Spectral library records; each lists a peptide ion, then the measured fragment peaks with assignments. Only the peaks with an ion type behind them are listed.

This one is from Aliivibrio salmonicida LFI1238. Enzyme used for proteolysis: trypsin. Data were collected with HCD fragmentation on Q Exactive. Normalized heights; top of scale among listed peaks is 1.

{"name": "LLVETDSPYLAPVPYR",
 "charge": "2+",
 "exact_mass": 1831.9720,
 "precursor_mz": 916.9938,
 "m_z": [136.076, 175.119, 185.092, 185.165, 197.128, 199.180, 201.123, 213.087, 213.159, 217.082, 227.175, 229.118, 231.097, 233.128, 261.123, 286.104, 304.113, 312.155, 326.243, 328.114, 330.166, 338.182, 342.202, 346.124, 374.207, 418.208, 427.291, 433.156, 435.235, 443.251, 445.193, 445.243, 455.286, 534.303, 614.329, 631.356, 702.392, 815.476, 978.542, 1075.593, 1162.625, 1277.654, 1360.686, 1378.700, 1489.729, 1507.743, 1606.813],
 "ab": [0.06, 0.17, 0.03, 0.10, 0.03, 0.64, 0.13, 0.06, 0.09, 0.03, 1.00, 0.24, 0.03, 0.10, 0.10, 0.03, 0.05, 0.06, 0.16, 0.04, 0.07, 0.03, 0.07, 0.03, 0.06, 0.14, 0.03, 0.03, 0.44, 0.03, 0.05, 0.04, 0.06, 0.04, 0.04, 0.64, 0.43, 0.14, 0.07, 0.72, 0.38, 0.26, 0.03, 0.29, 0.06, 0.21, 0.10],
 "assignment": ["imm Y", "y1", "internal SP", "internal LV-28", "internal PV", "a2", "internal VE-28", "internal ET-18", "internal LV", "internal TD", "b2", "internal VE", "internal ET", "internal PY-28", "internal PY", "internal TDS-18", "internal TDS", "internal VET-18", "b3", "internal ETD-18", "internal VET", "y2", "internal LVE", "internal ETD", "internal PYL", "y3-17", "a4", "internal ETDS", "y3", "internal LVET", "internal VETD", "internal PYLA", "b4", "y4", "y5-17", "y5", "y6", "y7", "y8", "y9", "y10", "y11", "y12-18", "y12", "y13-18", "y13", "y14"]}
Confidence: 99%

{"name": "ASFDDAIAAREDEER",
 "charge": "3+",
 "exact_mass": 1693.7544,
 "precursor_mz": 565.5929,
 "m_z": [120.081, 131.082, 141.066, 158.092, 159.076, 175.119, 207.113, 217.097, 231.061, 235.108, 263.103, 288.134, 302.098, 304.161, 350.135, 378.129, 433.204, 449.167, 452.710, 488.227, 544.771, 548.230, 580.289, 637.802, 677.272, 686.310, 695.315, 768.849, 803.360, 803.860, 812.365, 887.377, 958.423],
 "ab": [1.00, 0.26, 0.05, 0.04, 0.24, 0.32, 0.32, 0.09, 0.04, 0.13, 0.10, 0.06, 0.10, 0.42, 0.03, 0.11, 0.21, 0.05, 0.04, 0.17, 0.18, 0.04, 0.53, 0.66, 0.03, 0.05, 0.85, 0.56, 0.05, 0.05, 0.21, 0.05, 0.15],
 "assignment": ["imm F", "a2", "b2-18", "y1-17", "b2", "y1", "internal SF-28", "internal SF-18", "internal DD", "internal SF", "internal FD", "b3-18", "internal DDA", "y2", "internal SFD", "internal FDD", "y3", "internal FDDA", "y7^2", "y8^2", "y9^2", "y4", "y10^2", "y11^2", "y5", "y12-18^2", "y12^2", "y13^2", "y14-18^2", "y14-17^2", "y14^2", "y7-17", "y8-17"]}
Confidence: 99%

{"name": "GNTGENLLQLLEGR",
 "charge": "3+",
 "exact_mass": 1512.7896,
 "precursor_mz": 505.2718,
 "m_z": [112.087, 155.045, 158.092, 159.076, 172.072, 175.119, 187.071, 199.180, 200.140, 214.155, 215.114, 215.139, 227.175, 228.134, 232.140, 237.637, 242.150, 243.134, 244.093, 273.119, 301.114, 341.218, 343.173, 344.156, 349.203, 355.233, 361.183, 402.161, 414.199, 441.173, 474.267, 555.215, 556.197, 573.227, 587.351, 668.299, 669.284, 686.309, 697.399, 698.383, 715.409, 782.370, 828.493],
 "ab": [0.07, 0.22, 0.15, 0.09, 0.41, 0.26, 0.10, 0.14, 0.11, 0.06, 0.10, 0.06, 0.10, 0.12, 0.86, 0.07, 0.15, 0.09, 0.06, 0.11, 0.12, 0.05, 0.08, 0.06, 0.23, 0.07, 0.70, 0.07, 0.05, 0.06, 0.98, 0.13, 0.08, 0.06, 1.00, 0.31, 0.27, 0.08, 0.14, 0.38, 0.97, 0.06, 0.23],
 "assignment": ["imm R-17", "b2-17", "y1-17", "internal TG", "b2", "y1", "internal GE", "internal LL-28", "internal NL-28", "internal LQ-28", "y2-17", "internal LE-28", "internal LL", "internal NL", "y2", "y4^2", "internal LQ", "internal LE", "internal EN", "b3", "internal GEN", "internal NLL", "y3-18", "y3-17", "y6-18^2", "internal LLQ", "y3", "internal NTGE", "internal GENL", "b5-18", "y4", "b6-18", "b6-17", "b6", "y5", "b7-18", "b7-17", "b7", "y6-18", "y6-17", "y6", "b8-17", "y7"]}
Confidence: 99%